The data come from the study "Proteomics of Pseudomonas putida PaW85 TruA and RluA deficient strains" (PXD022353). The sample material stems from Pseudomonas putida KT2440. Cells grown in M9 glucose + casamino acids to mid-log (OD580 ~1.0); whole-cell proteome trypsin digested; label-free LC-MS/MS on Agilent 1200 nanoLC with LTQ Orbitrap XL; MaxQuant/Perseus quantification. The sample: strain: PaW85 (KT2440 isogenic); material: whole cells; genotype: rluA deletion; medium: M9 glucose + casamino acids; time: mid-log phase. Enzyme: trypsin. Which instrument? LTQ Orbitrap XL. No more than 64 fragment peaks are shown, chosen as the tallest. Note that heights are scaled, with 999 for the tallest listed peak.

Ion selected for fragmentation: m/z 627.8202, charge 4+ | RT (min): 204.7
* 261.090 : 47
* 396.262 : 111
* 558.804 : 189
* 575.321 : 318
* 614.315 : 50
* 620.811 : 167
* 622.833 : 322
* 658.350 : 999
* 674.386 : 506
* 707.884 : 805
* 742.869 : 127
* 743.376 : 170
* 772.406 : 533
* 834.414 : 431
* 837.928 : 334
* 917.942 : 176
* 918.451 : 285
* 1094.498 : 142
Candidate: KAVFEVC(cam)MEVAQAIVRDGEGATK (prob. 0.90)
Modified residues: carbamidomethylation on C7 | Elemental formula: C107H178N30O35S2 | Calculated mass: 2507.2512 Da | Error: +0.2 ppm | Backbone bonds with an ion: 8 of 22 | Neutral mass: 2507.252 Da | Order taken from the database: K1-E5, A13-K23
Ion assignments:
- y(11) 2+, 558.804
- y(12) 2+, 622.833
- y(13) 2+, 658.350
- y(14) 2+, 707.884
- y(15) 2+, 772.406
- y(16) 2+, 837.928
- y(17) 2+, 917.942
- b(5), 575.321
- b(6), 674.386
- b(7), 834.414
- b(9), 1094.498
- y(12)-NH3 2+, 614.315
- int(ME), 261.090
- y(17) 2+ isotope, 918.451